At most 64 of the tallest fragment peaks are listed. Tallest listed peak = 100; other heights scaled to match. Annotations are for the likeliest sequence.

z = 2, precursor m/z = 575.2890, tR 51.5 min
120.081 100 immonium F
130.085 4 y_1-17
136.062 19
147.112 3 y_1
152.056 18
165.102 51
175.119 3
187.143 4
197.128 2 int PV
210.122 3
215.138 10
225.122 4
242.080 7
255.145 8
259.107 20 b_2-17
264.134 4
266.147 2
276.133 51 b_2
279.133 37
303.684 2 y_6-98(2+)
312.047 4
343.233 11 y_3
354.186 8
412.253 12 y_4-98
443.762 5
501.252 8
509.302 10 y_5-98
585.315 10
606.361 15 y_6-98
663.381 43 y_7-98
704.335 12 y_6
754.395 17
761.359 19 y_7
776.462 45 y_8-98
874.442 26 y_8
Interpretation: FQLGPPS[Phospho]PVK, probability 99%
Mods: phosphorylation on S7; Monoisotopic mass: 1148.5631 Da; Precursor mass error: +0.3 ppm; Bonds covered: 5 of 9; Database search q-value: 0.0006; Measured neutral mass: 1148.563 Da; Order taken from the database: F1-Q2, P5-S7, P8-V9

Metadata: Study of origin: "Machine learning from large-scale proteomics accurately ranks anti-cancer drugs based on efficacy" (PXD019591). Taxonomy: Homo sapiens. Recorded for this sample: material: cancer cell line. Enzyme: trypsin. Data were collected on Q Exactive Plus.